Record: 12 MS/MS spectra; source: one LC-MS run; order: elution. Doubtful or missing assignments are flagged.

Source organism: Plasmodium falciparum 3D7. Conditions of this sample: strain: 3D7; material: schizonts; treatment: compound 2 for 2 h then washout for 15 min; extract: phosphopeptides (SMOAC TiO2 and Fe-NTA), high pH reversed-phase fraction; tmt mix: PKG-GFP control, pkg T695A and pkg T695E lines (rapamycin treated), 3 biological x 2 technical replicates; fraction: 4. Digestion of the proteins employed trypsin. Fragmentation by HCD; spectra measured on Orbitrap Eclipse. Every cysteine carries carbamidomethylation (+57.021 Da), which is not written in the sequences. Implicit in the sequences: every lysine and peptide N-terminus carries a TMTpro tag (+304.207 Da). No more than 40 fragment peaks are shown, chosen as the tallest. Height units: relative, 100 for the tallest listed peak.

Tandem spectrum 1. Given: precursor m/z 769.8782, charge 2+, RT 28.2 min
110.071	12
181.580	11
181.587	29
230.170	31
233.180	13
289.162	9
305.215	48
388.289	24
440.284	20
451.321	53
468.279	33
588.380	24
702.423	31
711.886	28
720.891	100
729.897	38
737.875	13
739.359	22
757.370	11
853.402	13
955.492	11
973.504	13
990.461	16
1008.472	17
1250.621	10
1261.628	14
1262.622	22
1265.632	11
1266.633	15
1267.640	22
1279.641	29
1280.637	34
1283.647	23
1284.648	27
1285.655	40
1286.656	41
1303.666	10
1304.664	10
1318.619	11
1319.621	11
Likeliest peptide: YSS(ph)DNHK
Probability correct: 0.60
Alternative assignments: YS(ph)SDNHK (0.35)
The fragments leave the site open.
From protein: Regulator of chromosome condensation, putative (PF3D7_0418600, Q8I1Q1); Organism: Plasmodium falciparum; Neutral mass: 1537.742 Da
Peak annotations, assuming the first: 451.321 y1 +K | 588.380 y2 +H | 702.423 y3 +N | 468.279 b1 +Y | 973.504 y6-H3PO4 | 739.359 b4-H3PO4 | 853.402 b5-H3PO4 | 990.461 b6-H3PO4 | 440.284 a1 | 720.891 prec-H3PO4^2 | 110.071 imm. H | 305.215 intact tag

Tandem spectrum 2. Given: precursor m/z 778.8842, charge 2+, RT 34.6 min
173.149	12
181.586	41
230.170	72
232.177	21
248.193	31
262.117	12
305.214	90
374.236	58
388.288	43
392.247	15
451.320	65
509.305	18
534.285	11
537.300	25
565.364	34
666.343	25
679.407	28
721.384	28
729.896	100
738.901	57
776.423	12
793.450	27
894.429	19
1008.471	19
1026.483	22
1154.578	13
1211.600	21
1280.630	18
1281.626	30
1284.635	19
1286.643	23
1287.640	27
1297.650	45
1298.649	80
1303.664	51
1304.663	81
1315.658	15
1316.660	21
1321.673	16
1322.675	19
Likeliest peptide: S(ph)YENNNK
Probability correct: 0.99
Matched intensity: 33%; From protein: Basal complex transmembrane protein 2 (PF3D7_0704100, C0H4K4); Organism: Plasmodium falciparum; Neutral mass: 1555.754 Da
Peak annotations: 451.320 y1 +K | 565.364 y2 +N | 679.407 y3 +N | 793.450 y4 +N | 776.423 y4-NH3 | 534.285 y6-H2O^2 | 537.300 b2-H3PO4 | 666.343 b3-H3PO4 | 894.429 b5-H3PO4 | 1008.471 b6-H3PO4 | 729.896 prec-H3PO4^2 | 305.214 intact tag

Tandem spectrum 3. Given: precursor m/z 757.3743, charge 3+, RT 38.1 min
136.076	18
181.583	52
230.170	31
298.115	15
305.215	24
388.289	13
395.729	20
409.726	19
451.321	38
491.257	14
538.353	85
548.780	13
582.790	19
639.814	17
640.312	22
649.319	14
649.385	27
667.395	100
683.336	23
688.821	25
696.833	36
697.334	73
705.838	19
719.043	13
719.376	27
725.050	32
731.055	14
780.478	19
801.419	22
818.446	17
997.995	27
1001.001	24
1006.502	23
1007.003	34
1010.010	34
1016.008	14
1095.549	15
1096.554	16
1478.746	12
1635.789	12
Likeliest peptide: RNNEYNS(ph)NNIESK
Probability correct: 0.99
Matched intensity: 47%; From protein: carbamoyl-phosphate synthase (ammonia) (PF3D7_1308200, Q8IEN3); Organism: Plasmodium falciparum; Neutral mass: 2269.101 Da
Peak annotations: 451.321 y1 +K | 538.353 y2 +S | 667.395 y3 +E | 780.478 y4 +I | 818.446 b4 | 409.726 b4^2 | 491.257 b5^2 +Y | 1095.549 b6 +N | 649.385 y3-H2O | 801.419 b4-NH3 | 582.790 b7-H3PO4^2 | 639.814 b8-H3PO4^2 | 696.833 b9-H3PO4^2 | 136.076 imm. Y | 305.215 intact tag | 640.312 b8-H3PO4^2 isotope | 1096.554 b6 isotope

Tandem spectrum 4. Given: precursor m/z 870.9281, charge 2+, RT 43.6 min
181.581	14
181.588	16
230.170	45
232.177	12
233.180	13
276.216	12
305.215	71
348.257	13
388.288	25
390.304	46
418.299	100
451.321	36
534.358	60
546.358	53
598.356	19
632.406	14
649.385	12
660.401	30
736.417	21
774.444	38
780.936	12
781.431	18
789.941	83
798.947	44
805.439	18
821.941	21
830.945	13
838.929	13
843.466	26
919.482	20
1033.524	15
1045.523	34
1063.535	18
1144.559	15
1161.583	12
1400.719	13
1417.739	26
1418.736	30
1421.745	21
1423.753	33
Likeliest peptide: LQNNS(ph)SDM(ox)K
Probability correct: 0.50
Alternative assignments: LQNNSS(ph)DM(ox)K (0.45)
The fragments leave the site open.
From protein: Atypical protein kinase, ABC-1 family, putative (PF3D7_1414500, A0A144A1E4); Organism: Plasmodium falciparum; Neutral mass: 1739.842 Da
Peak annotations, assuming the first: 451.321 y1 +K | 598.356 y2 +M(ox) | 418.299 b1 +L | 546.358 b2 +Q | 660.401 b3 +N | 774.444 b4 +N | 534.358 y2-CH4SO | 649.385 y3-CH4SO | 736.417 y4-CH4SO | 843.466 b5-H3PO4 | 1045.523 b7-H3PO4 | 390.304 a1 | 632.406 a3 | 821.941 prec-H3PO4^2 | 838.929 prec-CH4SO^2 | 305.215 intact tag

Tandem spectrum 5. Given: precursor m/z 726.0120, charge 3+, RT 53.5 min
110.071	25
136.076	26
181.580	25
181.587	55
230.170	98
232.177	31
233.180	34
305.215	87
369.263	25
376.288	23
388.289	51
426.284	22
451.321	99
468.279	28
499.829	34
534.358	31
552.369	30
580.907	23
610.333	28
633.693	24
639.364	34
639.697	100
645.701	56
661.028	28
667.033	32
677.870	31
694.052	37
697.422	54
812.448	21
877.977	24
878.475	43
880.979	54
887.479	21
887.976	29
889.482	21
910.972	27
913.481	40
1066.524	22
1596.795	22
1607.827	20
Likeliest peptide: KNSS(ph)DDY(ph)M(ox)K
Probability correct: 0.35
Alternative assignments: KNS(ph)S(ph)DDYM(ox)K (0.25); KNS(ph)SDDY(ph)M(ox)K (0.25)
The fragments leave the site open.
From protein: Major facilitator superfamily domain-containing protein, putative (PF3D7_1203400, Q8I611); Organism: Plasmodium falciparum; Neutral mass: 2175.014 Da
Peak annotations, assuming the first: 451.321 y1 +K | 369.263 b1^2 +K | 426.284 b2^2 +N | 534.358 y2-CH4SO | 136.076 imm. Y | 305.215 intact tag

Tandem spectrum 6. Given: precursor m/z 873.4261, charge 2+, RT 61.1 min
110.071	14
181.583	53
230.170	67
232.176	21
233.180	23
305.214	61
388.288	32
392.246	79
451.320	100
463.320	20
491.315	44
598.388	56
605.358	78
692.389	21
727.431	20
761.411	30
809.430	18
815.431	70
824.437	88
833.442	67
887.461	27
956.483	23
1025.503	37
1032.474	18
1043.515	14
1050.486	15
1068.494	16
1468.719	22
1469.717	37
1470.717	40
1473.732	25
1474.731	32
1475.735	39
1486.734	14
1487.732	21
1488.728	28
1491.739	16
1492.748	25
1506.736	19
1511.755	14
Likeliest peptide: SVNSS(ph)CEFK
Probability correct: 0.99
Matched intensity: 47%; From protein: Uncharacterized protein (PF3D7_0719000, Q8IBR1); Organism: Plasmodium falciparum; Neutral mass: 1744.838 Da
Peak annotations: 451.320 y1 +K | 598.388 y2 +F | 727.431 y3 +E | 887.461 y4 +C | 392.246 b1 +S | 491.315 b2 +V | 605.358 b3 +N | 692.389 b4 +S | 956.483 y5-H3PO4 | 1043.515 y6-H3PO4 | 761.411 b5-H3PO4 | 1050.486 b7-H3PO4 | 463.320 a2 | 824.437 prec-H3PO4^2 | 305.214 intact tag

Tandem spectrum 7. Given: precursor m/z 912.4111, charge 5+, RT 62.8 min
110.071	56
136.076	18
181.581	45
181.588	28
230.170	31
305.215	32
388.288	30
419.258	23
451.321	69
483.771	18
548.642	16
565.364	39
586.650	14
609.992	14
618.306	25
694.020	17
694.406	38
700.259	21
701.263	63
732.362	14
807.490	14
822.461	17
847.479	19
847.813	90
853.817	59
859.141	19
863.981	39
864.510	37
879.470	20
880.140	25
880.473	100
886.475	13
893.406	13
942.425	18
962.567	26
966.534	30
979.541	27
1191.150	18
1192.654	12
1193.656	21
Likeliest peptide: RNIYDEKDDS(ph)HDDNDDGDNMENHM(ox)NGIENK
Probability correct: 0.35
Alternative assignments: RNIYDEKDDS(ph)HDDNDDGDNM(ox)ENHMNGIENK (0.25)
The fragments leave the site open.
Neutral mass: 4557.019 Da
Peak annotations, assuming the first: 451.321 y1 +K | 565.364 y2 +N | 694.406 y3 +E | 807.490 y4 +I | 864.510 y5 +G | 966.534 b5 | 483.771 b5^2 | 879.470 b9^2 | 586.650 b9^3 | 847.479 y5-NH3 | 110.071 imm. H | 136.076 imm. Y | 305.215 intact tag

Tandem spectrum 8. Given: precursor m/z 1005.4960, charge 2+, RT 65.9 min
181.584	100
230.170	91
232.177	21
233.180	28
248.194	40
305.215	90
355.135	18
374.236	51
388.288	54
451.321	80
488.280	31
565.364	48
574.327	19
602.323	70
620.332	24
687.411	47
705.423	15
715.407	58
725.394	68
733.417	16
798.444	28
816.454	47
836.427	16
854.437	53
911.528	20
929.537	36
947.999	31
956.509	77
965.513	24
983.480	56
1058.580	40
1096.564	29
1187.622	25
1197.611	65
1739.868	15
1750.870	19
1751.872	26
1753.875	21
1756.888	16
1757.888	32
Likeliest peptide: S(ph)NNITLEECNK
Probability correct: 0.99
Matched intensity: 54%; From protein: Uncharacterized protein (PF3D7_1313800, C0H5B3); Organism: Plasmodium falciparum; Neutral mass: 2008.977 Da
Peak annotations: 451.321 y1 +K | 565.364 y2 +N | 725.394 y3 +C | 854.437 y4 +E | 983.480 y5 +E | 1096.564 y6 +L | 1197.611 y7 +T | 836.427 y4-H2O | 488.280 b2-H3PO4 | 602.323 b3-H3PO4 | 715.407 b4-H3PO4 | 816.454 b5-H3PO4 | 929.537 b6-H3PO4 | 1058.580 b7-H3PO4 | 1187.622 b8-H3PO4 | 956.509 prec-H3PO4^2 | 305.215 intact tag

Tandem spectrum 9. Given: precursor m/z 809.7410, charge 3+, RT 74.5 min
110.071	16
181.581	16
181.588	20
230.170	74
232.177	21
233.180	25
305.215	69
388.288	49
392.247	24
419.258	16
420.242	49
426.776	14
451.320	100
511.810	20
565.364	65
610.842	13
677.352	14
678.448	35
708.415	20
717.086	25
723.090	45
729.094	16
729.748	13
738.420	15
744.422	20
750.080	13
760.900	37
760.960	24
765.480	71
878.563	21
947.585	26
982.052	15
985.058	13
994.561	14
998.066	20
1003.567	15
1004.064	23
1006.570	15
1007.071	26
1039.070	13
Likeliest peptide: DKTS(ph)M(ox)DS(ph)ISLNK
Probability correct: 0.80
Alternative assignments: DKT(ph)SM(ox)DS(ph)ISLNK (0.20)
The fragments leave the site open.
From protein: Protein kinase 2 (PF3D7_1238900, Q8I534); Organism: Plasmodium falciparum; Neutral mass: 2426.201 Da
Peak annotations, assuming the first: 451.320 y1 +K | 565.364 y2 +N | 678.448 y3 +L | 765.480 y4 +S | 878.563 y5 +I | 420.242 b1 +D | 426.776 b2^2 +K | 947.585 y6-H3PO4 | 511.810 b4-H3PO4^2 | 392.247 a1 | 305.215 intact tag

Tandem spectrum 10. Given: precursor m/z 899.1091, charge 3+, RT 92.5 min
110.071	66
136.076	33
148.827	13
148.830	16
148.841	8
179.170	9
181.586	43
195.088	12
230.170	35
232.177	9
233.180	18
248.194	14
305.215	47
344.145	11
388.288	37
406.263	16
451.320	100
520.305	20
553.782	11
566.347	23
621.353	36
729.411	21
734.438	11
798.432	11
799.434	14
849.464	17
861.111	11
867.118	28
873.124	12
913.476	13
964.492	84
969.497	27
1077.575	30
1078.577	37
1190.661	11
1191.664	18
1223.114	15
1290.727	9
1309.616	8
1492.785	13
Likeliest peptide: TNTLDDIIVSDHGNS(ph)YDK
Probability correct: 0.99
Matched intensity: 64%; From protein: Uncharacterized protein (PF3D7_0212500, O96205); Organism: Plasmodium falciparum; Neutral mass: 2694.305 Da
Peak annotations: 451.320 y1 +K | 566.347 y2 +D | 729.411 y3 +Y | 406.263 b1 +T | 520.305 b2 +N | 621.353 b3 +T | 734.438 b4 +L | 849.464 b5 +D | 964.492 b6 +D | 1077.575 b7 +I | 1190.661 b8 +I | 798.432 y4-H3PO4 | 969.497 y6-H3PO4 | 553.782 y7-H3PO4^2 | 195.088 internal-HG | 344.145 internal-LDD | 110.071 imm. H | 136.076 imm. Y | 305.215 intact tag | 1078.577 b7 isotope

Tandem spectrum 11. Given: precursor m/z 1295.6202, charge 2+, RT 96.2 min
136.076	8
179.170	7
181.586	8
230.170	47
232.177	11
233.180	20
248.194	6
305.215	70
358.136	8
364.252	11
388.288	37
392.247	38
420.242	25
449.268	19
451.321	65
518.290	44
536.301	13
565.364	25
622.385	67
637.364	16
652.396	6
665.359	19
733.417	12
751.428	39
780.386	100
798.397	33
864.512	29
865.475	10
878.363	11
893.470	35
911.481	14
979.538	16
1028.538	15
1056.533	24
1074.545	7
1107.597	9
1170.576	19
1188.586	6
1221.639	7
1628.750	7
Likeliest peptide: SGSFDLYNT(ph)NQDIEGNK
Probability correct: 0.75
Alternative assignments: SGS(ph)FDLYNTNQDIEGNK (0.25)
The fragments leave the site open.
From protein: 3'-5' exonuclease domain-containing protein (PF3D7_0727900, Q8IBH8); Organism: Plasmodium falciparum; Neutral mass: 2589.226 Da
Peak annotations, assuming the first: 451.321 y1 +K | 565.364 y2 +N | 622.385 y3 +G | 751.428 y4 +E | 864.512 y5 +I | 979.538 y6 +D | 1107.597 y7 +Q | 1221.639 y8 +N | 392.247 b1 +S | 449.268 b2 +G | 536.301 b3 +S | 798.397 b5 +FD | 911.481 b6 +L | 1074.545 b7 +Y | 1188.586 b8 +N | 733.417 y4-H2O | 518.290 b3-H2O | 665.359 b4-H2O | 780.386 b5-H2O | 893.470 b6-H2O | 1056.533 b7-H2O | 1170.576 b8-H2O | 1628.750 b12-H3PO4 | 364.252 a1 | 358.136 internal-NQD | 136.076 imm. Y | 305.215 intact tag

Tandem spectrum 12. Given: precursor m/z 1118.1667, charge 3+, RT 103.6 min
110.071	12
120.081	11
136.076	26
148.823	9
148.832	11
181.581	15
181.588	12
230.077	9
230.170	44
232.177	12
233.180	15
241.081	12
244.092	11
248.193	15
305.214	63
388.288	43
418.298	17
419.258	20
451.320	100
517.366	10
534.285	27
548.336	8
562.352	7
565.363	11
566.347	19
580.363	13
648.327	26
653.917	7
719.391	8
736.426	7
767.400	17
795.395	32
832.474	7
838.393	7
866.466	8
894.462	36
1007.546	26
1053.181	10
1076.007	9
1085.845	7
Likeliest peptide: NDNFVLPDNNDEVRS(ph)DYS(ph)IDDK
Probability correct: 0.40
Alternative assignments: NDNFVLPDNNDEVRSDY(ph)S(ph)IDDK (0.25); NDNFVLPDNNDEVRS(ph)DY(ph)SIDDK (0.20)
The fragments leave the site open.
From protein: DEAD box helicase, putative (PF3D7_1324500, Q8IE72); Organism: Plasmodium falciparum; Neutral mass: 3351.478 Da
Peak annotations, assuming the first: 451.320 y1 +K | 566.347 y2 +D | 419.258 b1 +N | 534.285 b2 +D | 648.327 b3 +N | 795.395 b4 +F | 894.462 b5 +V | 1007.546 b6 +L | 548.336 y2-H2O | 767.400 a4 | 866.466 a5 | 230.077 internal-DN | 120.081 imm. F | 136.076 imm. Y | 305.214 intact tag